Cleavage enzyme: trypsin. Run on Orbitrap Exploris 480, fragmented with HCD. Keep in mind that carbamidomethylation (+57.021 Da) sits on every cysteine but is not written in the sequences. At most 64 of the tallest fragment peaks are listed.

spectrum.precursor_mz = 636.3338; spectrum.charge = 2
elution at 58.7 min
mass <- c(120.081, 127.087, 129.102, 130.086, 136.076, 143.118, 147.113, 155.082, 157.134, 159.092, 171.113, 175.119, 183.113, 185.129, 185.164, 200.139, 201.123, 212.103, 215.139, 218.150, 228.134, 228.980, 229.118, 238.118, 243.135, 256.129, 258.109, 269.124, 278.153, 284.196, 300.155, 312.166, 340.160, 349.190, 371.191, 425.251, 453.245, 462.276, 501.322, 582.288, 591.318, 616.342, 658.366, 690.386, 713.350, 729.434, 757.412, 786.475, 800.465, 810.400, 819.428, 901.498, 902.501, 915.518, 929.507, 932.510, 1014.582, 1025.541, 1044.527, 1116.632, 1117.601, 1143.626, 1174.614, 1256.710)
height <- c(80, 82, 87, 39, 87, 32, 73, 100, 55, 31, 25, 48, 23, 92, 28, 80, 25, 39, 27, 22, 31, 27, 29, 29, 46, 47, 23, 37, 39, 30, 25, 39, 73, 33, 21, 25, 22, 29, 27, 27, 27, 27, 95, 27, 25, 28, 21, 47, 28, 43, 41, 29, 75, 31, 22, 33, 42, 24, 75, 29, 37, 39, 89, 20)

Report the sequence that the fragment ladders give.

From precursor m/z 636.3338 and charge 2+, the neutral mass comes to 1270.653 Da.

y series read C-terminus first; origin at water plus a proton (19.018):
y1 147.113: +128.095 = K
y2 278.153: +131.040 = M
y3 349.190: +71.037 = A
y4 462.276: +113.086 = L/I
y5 591.318: +129.042 = E
y6 690.386: +99.068 = V
y7 819.428: +129.042 = E
y8 932.510: +113.082 = L/I
y? 1117.601: +185.091 = a gap consistent with A + N, or G + Q
y? 1174.614: +57.013 = G
What remains between the final y ion and the whole peptide (MH+)? 97.05 = P

b series (read from the N-terminus; start 1.007, a proton):
b2 155.082: +154.075 = a gap consistent with G + P
b3 212.103: +57.021 = G
b4 269.124: +57.021 = G
b5 340.160: +71.036 = A
b6 453.245: +113.085 = L/I
b7 582.288: +129.043 = E
b9 810.400: +228.112 = a gap consistent with D + L/I, or E + V, or M + P

Peptide matched to the spectrum: PGGGAIEVELAMK, computed mass 1270.659 Da. The steps do not tell L from I, so the letters chosen there are not shown by the ladders.

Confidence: confident, 99%
Peak assignments: 127.087: a2; 129.102: y1-H2O; 130.086: y1-NH3; 147.113: y1; 155.082: b2; 212.103: b3; 269.124: b4; 278.153: y2; 312.166: a5; 340.160: b5; 349.190: y3; 371.191: int GAIE; 425.251: a6; 453.245: b6; 462.276: y4; 582.288: b7; 591.318: y5; 690.386: y6; 810.400: b9; 819.428: y7; 932.510: y8; 1117.601: y11; 1174.614: y12